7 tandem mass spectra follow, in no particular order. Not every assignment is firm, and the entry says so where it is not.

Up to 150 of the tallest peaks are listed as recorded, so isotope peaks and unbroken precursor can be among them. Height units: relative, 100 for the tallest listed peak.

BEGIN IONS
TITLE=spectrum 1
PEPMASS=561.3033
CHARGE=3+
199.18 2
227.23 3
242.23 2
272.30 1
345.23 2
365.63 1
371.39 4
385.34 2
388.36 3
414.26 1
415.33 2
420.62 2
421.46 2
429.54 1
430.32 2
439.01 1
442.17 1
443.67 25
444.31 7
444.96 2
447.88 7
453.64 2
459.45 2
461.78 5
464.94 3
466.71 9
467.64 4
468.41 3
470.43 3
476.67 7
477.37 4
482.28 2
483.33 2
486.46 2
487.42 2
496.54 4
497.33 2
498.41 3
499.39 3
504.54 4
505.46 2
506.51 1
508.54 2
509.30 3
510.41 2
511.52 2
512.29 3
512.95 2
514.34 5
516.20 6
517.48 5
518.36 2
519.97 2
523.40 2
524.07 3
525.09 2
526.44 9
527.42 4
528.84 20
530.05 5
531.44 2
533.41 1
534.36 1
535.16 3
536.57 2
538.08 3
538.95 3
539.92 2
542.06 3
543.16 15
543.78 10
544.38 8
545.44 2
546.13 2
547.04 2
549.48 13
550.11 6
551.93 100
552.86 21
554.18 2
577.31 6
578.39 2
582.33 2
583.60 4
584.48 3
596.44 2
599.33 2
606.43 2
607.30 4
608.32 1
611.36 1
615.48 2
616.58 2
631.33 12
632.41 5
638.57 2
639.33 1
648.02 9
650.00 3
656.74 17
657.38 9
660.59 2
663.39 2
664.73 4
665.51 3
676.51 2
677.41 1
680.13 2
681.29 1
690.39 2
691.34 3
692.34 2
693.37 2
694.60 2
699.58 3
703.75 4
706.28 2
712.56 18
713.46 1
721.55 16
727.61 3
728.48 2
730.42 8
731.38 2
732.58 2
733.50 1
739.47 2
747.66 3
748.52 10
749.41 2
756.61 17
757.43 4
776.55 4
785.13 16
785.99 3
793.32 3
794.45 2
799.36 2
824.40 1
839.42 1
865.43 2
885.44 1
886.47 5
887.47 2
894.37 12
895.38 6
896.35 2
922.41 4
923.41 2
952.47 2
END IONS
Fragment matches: y4 388.36, y5 +Q 516.20, y6 +D 631.33, y7 +V 730.42, y14³⁺ 466.71, y16²⁺ +GG 756.61, y17²⁺ +G 785.13, b12²⁺ 526.44, b14²⁺ +DQ 648.02, y11-H2O²⁺ or b7-H2O 549.48, y6 13C 632.41, y7 13C 731.38
Assignment: LGGGGKPLGSQVDQGGVR
Assignment confidence: 0.99
Other possibilities: none

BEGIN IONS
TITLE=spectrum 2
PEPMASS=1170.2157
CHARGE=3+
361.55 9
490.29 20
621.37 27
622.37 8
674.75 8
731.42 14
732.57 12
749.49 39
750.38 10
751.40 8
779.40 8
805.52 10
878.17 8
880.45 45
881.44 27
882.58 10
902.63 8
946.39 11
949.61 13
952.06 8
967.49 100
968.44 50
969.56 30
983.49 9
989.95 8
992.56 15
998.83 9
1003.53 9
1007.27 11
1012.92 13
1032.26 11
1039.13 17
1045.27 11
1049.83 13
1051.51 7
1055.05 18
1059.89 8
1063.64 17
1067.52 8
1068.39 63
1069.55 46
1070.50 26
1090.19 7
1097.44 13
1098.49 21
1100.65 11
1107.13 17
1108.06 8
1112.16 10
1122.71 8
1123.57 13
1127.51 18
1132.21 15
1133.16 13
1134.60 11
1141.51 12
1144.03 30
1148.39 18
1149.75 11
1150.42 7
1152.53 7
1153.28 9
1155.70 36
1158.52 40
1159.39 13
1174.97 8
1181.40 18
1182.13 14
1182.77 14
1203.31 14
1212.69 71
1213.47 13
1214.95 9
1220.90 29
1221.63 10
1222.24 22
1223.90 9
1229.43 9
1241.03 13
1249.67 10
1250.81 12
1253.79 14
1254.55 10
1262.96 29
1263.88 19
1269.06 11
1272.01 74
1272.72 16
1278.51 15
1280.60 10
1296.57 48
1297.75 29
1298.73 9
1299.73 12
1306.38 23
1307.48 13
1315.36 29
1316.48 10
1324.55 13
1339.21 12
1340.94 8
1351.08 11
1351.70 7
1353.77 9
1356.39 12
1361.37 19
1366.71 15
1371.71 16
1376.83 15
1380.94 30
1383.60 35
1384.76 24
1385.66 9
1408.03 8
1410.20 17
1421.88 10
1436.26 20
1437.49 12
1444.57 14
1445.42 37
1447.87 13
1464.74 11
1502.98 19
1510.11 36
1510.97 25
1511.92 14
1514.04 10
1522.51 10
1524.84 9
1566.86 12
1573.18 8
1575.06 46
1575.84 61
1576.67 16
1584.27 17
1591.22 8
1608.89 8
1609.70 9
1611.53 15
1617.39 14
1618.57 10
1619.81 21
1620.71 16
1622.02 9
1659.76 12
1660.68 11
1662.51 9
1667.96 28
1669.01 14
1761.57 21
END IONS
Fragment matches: y5 621.37, y6 +Q 749.49, y7 +M 880.45, y8 +S 967.49, y9 +T 1068.39, y11 +DL 1296.57, y12 +S 1383.60, y18²⁺ 1067.52, y24²⁺ 1410.20, y28³⁺ 1090.19, b11 1134.60, b15 1619.81, b17²⁺ +YD 949.61, b19²⁺ +DL 1063.64, b20²⁺ +S 1107.13, b23²⁺ +DLT 1272.01, b24²⁺ +S 1315.36, b25²⁺ +M 1380.94, b28²⁺ +QME 1575.06, b30²⁺ +SV 1667.96, y9-NH3 1051.51, b21-H2O²⁺ 1155.70, y4 or b5 490.29, b18²⁺ or y26³⁺ 1007.27, y26²⁺ or b27²⁺ 1510.11, y5 13C 622.37, y6 13C 750.38, y7 13C 881.44, y8 13C 968.44, y9 13C 1069.55, y11 13C 1297.75, y12 13C 1384.76, b15 13C 1620.71
Assignment: GLATFSLTEDVLKDEYDDLSDLTSMQMESVR
Assignment confidence: 0.99
Other possibilities: none

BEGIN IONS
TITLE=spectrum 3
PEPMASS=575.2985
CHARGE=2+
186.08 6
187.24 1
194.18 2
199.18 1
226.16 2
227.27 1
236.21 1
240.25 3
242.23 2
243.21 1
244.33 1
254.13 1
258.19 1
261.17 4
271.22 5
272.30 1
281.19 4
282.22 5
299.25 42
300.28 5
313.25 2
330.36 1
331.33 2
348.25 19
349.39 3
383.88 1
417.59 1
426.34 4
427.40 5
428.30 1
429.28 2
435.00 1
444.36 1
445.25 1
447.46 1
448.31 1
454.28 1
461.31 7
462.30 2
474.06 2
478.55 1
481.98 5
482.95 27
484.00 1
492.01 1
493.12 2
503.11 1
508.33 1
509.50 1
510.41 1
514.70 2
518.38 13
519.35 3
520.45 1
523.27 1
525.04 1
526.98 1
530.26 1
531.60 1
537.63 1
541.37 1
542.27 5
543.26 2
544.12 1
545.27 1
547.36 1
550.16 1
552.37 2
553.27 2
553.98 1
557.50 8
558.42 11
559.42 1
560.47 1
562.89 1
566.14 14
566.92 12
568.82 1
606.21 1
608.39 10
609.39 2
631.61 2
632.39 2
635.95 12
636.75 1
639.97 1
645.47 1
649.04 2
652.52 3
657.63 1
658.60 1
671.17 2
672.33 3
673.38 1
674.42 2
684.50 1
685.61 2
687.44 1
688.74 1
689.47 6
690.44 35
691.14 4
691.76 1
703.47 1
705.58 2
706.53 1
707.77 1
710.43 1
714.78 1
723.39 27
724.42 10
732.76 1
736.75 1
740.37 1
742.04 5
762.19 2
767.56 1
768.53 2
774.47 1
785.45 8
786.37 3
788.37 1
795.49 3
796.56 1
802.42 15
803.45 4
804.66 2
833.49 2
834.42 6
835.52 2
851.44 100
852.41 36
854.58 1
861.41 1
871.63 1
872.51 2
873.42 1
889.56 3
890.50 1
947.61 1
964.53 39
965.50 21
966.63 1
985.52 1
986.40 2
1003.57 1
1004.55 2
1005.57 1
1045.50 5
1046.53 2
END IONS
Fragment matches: y2 +NK 261.17, y3 +S 348.25, y4 +L 461.31, y5 +F 608.39, y6 +D 723.39, y7 +Q 851.44, y7²⁺ 426.34, y8 +I 964.53, y8²⁺ 482.95, y9²⁺ +A 518.38, b2 +NA 186.08, b3 +I 299.25, b4 +Q 427.40, b5 +D 542.27, b6 +F 689.47, b7 +L 802.42, b8 +S 889.56, y7-H2O 833.49, y7-NH3 834.42, b3-H2O 281.19, b3-NH3 282.22, b6-NH3 672.33, b7-NH3 785.45, b8-NH3 872.51, a3 271.22, precursor-H2O²⁺ 566.14, b4 13C 428.30, y4 13C 462.30, b5 13C 543.26, y5 13C 609.39, b6-NH3 13C 673.38, y6 13C 724.42, b7-NH3 13C 786.37, b7 13C 803.45, y7-NH3 13C 835.52, y7 13C 852.41, b8-NH3 13C 873.42, b8 13C 890.50, y8 13C 965.50
Assignment: NAIQDFLSNK
Assignment confidence: 0.99
Other possibilities: none

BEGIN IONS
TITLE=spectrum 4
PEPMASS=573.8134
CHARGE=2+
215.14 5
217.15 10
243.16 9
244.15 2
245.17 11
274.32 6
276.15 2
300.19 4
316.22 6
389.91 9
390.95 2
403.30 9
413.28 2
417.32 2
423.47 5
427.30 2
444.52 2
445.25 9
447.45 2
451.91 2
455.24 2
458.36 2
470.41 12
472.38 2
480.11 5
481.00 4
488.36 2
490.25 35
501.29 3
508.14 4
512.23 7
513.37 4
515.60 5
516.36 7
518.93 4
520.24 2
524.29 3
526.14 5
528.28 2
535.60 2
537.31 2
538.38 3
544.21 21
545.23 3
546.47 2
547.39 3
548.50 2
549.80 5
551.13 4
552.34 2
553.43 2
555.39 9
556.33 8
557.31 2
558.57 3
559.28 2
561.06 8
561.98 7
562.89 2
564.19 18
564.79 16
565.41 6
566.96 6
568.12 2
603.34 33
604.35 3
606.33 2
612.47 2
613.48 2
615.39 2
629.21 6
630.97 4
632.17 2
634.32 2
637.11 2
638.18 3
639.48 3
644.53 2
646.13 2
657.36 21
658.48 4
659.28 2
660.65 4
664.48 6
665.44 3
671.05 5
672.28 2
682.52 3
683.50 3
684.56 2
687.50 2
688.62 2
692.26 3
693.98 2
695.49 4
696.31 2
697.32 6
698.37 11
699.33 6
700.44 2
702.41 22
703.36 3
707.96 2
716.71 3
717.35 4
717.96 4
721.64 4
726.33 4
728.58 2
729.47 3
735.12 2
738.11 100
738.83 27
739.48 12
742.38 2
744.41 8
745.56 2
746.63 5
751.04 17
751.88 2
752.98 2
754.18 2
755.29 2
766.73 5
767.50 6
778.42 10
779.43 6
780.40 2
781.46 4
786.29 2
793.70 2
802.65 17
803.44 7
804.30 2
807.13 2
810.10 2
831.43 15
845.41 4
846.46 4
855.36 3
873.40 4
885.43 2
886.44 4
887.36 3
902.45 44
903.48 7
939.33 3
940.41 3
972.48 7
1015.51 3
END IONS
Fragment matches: y3 +EVR 403.30, y4 +S 490.25, y5 +L 603.34, y6 +V 702.41, y7 +E 831.43, y8 +A 902.45, b2 +ML 245.17, b3 +A 316.22, b4 +E 445.25, b5 +V 544.21, b6 +L 657.36, b7 +S 744.41, b8 +E 873.40, b9 +V 972.48, y8-NH3 885.43, b7-H2O 726.33, a2 217.15, precursor-H2O²⁺ 564.79, b5 13C 545.23, y5 13C 604.35, b6 13C 658.48, y6 13C 703.36, b7 13C 745.56, y8 13C 903.48
Assignment: MLAEVLSEVR
Assignment confidence: 0.99
Other possibilities: none

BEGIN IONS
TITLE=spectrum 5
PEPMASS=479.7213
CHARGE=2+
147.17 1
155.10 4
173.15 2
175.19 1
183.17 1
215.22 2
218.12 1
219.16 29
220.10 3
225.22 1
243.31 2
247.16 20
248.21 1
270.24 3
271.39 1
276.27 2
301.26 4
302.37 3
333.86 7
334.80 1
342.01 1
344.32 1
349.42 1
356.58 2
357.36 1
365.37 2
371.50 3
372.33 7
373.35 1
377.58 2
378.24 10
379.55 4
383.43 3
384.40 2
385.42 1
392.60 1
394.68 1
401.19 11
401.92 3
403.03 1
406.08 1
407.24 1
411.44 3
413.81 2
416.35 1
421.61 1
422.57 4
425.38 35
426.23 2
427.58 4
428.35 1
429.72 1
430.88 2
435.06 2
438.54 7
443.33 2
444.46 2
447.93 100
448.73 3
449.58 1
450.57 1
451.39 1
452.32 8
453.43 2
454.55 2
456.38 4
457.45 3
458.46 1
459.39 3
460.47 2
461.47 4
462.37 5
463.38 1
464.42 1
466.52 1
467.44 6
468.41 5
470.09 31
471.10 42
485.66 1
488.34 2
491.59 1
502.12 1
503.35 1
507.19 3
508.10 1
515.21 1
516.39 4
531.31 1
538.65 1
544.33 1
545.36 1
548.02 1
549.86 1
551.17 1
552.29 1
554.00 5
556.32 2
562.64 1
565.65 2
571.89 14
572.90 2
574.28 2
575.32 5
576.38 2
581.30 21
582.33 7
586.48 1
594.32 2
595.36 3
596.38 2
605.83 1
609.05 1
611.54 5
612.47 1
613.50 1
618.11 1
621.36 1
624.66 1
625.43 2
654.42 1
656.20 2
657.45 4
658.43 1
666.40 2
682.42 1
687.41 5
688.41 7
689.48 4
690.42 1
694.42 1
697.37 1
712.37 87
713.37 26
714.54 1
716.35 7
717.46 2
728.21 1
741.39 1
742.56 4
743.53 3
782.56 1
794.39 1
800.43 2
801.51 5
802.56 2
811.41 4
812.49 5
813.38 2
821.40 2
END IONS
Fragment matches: y3 +FAK 365.37, y4 +S 452.32, y5 +E 581.30, y6 +M 712.37, y7 +V 811.41, b2 +M(+15.99)V 247.16, b3 +M 378.24, b4 +E 507.19, b7 +SFA 812.49, a2 219.16, precursor-H2O²⁺ 471.10, y4 13C 453.43, b4 13C 508.10, y5 13C 582.33, y6 13C 713.37, b7 13C 813.38
Assignment: M(+15.99)VMESFAK
Assignment confidence: 0.99
Other possibilities: none

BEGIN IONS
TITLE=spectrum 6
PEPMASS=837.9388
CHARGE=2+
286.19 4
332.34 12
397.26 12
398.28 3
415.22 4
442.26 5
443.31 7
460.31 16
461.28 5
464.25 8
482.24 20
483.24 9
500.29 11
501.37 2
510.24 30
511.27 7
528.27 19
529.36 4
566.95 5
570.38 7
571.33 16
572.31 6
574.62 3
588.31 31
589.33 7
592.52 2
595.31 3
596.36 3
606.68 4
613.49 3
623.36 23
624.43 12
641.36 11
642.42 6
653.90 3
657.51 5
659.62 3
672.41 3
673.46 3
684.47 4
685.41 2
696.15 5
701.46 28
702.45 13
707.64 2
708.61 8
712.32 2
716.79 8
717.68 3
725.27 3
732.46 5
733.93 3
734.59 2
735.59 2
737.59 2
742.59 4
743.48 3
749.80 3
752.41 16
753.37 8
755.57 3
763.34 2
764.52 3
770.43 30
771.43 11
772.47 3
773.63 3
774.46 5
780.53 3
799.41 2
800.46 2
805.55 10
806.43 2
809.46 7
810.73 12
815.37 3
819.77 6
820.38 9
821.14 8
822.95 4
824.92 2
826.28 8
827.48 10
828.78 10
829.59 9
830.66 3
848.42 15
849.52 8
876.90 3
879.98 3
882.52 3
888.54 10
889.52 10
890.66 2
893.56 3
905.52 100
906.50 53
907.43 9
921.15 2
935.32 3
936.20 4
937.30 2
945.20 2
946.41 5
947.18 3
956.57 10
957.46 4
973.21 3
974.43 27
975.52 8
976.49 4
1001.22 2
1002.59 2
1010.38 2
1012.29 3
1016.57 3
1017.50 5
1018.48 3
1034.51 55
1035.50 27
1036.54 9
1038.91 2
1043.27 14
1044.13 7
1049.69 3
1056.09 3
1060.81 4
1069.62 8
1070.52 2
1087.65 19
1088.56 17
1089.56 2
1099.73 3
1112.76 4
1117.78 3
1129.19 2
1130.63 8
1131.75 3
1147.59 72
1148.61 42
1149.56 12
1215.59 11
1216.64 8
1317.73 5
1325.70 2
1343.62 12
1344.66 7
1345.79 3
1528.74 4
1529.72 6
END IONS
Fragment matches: y7 848.42, y8 +G 905.52, y9 +P 1002.59, y11 +VN 1215.59, y12 +K 1343.62, b3 +TET 332.34, b4 +K 460.31, b7 +VNP 770.43, b8 +G 827.48, b14 1528.74, y5-H2O 571.33, y8-NH3 888.54, b4-H2O 442.26, b4-NH3 443.31, b7-H2O 752.41, b8-H2O 809.46, b10-NH3 1069.62, precursor-H2O²⁺ 828.78, b4 13C 461.28, b7 13C 771.43, y7 13C 849.52, y8 13C 906.50, b10-NH3 13C 1070.52, y11 13C 1216.64, y12 13C 1344.66
Assignment: TETKVNPGKMDDIVK
Assignment confidence: 0.45
Other possibilities: IQQGLTEGQIMEVTK 0.10

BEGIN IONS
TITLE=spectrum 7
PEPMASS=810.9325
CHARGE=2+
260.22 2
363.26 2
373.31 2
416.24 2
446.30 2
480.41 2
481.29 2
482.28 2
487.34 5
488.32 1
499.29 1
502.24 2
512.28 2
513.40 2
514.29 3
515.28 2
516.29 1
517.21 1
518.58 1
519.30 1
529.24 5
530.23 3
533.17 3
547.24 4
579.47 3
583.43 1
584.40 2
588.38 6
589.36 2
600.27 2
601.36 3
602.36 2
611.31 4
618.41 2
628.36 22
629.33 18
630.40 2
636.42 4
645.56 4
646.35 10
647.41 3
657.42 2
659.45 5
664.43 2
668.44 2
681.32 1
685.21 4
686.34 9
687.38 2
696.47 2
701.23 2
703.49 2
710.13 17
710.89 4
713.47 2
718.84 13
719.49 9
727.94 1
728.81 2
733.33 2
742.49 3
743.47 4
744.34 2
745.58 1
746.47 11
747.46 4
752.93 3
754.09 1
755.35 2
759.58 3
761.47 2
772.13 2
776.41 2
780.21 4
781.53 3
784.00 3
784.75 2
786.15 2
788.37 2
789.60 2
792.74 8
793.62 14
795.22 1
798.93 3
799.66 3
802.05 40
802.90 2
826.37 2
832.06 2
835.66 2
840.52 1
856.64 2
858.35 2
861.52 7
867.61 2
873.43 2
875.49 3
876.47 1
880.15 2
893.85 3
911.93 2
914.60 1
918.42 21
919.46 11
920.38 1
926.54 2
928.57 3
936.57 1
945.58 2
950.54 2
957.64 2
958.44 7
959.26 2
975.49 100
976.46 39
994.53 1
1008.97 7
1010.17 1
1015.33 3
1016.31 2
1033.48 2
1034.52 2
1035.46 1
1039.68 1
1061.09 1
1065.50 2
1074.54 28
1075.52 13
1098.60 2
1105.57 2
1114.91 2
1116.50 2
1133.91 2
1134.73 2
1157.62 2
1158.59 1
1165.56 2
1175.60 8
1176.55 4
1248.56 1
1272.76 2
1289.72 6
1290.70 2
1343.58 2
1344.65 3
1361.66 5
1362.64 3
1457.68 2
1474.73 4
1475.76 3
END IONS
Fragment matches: y2 +LK 260.22, y4 +NI 487.34, y5 +T 588.38, y6 +A 659.45, y7 +S 746.47, y8 +D 861.52, y9 +G 918.42, y10 +G 975.49, y11 +V 1074.54, y12 +T 1175.60, y13 +N 1289.72, y14²⁺ +F 718.84, b5 547.24, b6 +V 646.35, b7 +G 703.49, b9 +GD 875.49, b11 +SA 1033.48, b14 +TNI 1361.66, b15 +L 1474.73, y10-NH3 958.44, y14-H2O²⁺ 710.13, b5-H2O 529.24, b6-H2O 628.36, b7-NH3 686.34, b8-H2O 742.49, b8-NH3 743.47, b12-H2O 1116.50, b14-NH3 1344.65, b15-NH3 1457.68, precursor-H2O²⁺ 802.05, y4 13C 488.32, y5 13C 589.36, b6 13C 647.41, b7-NH3 13C 687.38, b8-NH3 13C 744.34, y7 13C 747.46, b9 13C 876.47, y9 13C 919.46, y10-NH3 13C 959.26, y10 13C 976.46, y11 13C 1075.52, y12 13C 1176.55, y13 13C 1290.70, b14 13C 1362.64, b15 13C 1475.76
Assignment: LAFNTVGGDSATNILK
Assignment confidence: 0.99
Other possibilities: none

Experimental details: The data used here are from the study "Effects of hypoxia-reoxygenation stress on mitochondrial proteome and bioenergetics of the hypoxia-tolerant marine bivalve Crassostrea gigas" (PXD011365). The sample under study is from Magallana gigas. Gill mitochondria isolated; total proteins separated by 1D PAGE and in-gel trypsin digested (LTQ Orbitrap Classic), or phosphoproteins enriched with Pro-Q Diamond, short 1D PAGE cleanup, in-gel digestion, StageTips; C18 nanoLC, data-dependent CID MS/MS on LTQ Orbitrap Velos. The sample was digested using trypsin. Low-resolution MS/MS; allow 0.5 m/z on fragment masses.